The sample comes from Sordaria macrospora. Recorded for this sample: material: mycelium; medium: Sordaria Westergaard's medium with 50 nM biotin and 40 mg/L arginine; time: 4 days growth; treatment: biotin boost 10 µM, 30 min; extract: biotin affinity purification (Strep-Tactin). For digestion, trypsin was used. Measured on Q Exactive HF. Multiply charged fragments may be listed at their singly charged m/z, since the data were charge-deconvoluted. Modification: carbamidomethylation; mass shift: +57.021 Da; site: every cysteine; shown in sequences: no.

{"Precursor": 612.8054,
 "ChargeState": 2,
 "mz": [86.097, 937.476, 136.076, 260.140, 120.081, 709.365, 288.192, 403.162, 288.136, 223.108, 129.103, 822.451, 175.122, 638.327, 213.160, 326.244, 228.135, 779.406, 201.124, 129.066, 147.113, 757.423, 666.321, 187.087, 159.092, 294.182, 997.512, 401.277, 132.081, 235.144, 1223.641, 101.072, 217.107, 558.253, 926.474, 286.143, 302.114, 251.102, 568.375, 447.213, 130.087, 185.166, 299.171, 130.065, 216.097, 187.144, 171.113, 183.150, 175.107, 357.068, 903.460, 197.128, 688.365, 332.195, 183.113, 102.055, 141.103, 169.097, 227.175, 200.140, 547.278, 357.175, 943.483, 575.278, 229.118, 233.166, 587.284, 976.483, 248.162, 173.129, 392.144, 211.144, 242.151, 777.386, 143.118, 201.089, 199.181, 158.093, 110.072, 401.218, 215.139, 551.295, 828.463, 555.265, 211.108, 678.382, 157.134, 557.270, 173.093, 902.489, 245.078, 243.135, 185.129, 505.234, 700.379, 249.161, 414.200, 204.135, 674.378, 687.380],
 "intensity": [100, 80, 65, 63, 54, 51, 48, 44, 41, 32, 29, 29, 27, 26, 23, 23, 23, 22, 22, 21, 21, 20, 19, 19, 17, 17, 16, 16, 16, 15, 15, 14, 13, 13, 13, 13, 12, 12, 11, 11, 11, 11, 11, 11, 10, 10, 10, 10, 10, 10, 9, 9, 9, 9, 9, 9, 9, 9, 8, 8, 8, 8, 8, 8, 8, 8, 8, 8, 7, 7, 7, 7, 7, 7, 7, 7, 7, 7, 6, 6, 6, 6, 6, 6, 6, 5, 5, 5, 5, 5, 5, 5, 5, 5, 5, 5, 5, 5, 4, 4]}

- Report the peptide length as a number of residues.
  A total of 10 residues.

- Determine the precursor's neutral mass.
  Neutral mass = 2 × (m/z − 1.00728) = 1223.596 Da.

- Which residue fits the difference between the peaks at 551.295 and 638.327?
  Difference 87.032, in line with serine (S) (residue mass 87.032).

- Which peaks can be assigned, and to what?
  86.097 (L/I immonium) | 101.072 (Q immonium) | 120.081 (F immonium) | 158.093 (y1-NH3) | 159.092 (W immonium) | 175.122 (y1) | 260.140 (a2) | 288.136 (b2) | 403.162 (b3) | 551.295 (y4) | 587.284 (b5) | 638.327 (y5) | 709.365 (y6) | 822.451 (y7) | 937.476 (y8)

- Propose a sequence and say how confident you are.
    TWDIASTFQR | near certain

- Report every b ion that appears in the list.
  b2, b3 and b5.

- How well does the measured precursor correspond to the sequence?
  Theoretical m/z = 612.8040, thus error = +2.3 ppm.